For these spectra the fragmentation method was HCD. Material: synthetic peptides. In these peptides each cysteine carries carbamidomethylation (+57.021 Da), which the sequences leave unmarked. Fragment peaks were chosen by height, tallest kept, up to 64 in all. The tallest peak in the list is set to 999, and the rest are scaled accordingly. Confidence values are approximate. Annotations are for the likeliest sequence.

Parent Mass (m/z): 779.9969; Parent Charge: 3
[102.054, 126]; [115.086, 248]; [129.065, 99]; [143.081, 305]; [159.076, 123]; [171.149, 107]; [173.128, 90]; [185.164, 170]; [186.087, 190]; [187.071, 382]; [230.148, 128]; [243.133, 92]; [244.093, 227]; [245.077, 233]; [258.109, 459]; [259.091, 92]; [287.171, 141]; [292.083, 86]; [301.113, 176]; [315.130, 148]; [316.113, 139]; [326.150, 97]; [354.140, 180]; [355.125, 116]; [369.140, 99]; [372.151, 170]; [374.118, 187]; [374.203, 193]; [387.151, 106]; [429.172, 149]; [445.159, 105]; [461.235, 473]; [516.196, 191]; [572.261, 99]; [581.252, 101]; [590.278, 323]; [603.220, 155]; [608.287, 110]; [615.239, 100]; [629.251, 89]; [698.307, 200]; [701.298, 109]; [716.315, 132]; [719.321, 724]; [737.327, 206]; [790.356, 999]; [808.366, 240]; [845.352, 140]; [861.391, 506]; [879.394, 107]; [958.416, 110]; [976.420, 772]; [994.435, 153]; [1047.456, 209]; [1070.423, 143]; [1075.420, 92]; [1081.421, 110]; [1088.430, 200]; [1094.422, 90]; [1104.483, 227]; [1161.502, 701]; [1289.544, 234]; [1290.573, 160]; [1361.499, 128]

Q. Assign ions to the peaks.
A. y6 608.287; y7 737.327; y8 808.366; y9 879.394; y10 994.435; y21++ 976.420; b2 143.081; b3 258.109; b4 387.151; b5 516.196; b6 603.220; b7 716.315; b8 845.352; b11 1088.430; y2-H2O 230.148; y3-H2O 287.171; y4-H2O 374.203; y5-H2O 461.235; y6-H2O 590.278; y7-H2O 719.321; y8-H2O 790.356; y9-H2O 861.391; y11-H2O 1047.456; y12-H2O 1104.483; y13-H2O 1161.502; y13-H2O++ 581.252; y15-H2O 1289.544; b4-H2O 369.140; b7-H2O 698.307; b11-H2O 1070.423; a2 115.086; int. GA 129.065; int. GT 159.076; int. GAG 186.087; int. AD 187.071; int. LE 243.133; int. GEG 244.093; int. DE 245.077; int. EE 259.091; int. GGAD 301.113; int. GEGA 315.130; int. ADE 316.113; int. DEE 374.118; int. ADEE 445.159; immonium E 102.054

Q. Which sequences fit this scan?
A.
- AADEESLEGEGAGGADAAEESSGTK	99%

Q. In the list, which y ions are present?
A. y6, y7, y8, y9, y10 and y21.

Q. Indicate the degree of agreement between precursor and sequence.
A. Error -1.7 ppm vs. calculated m/z 779.9982.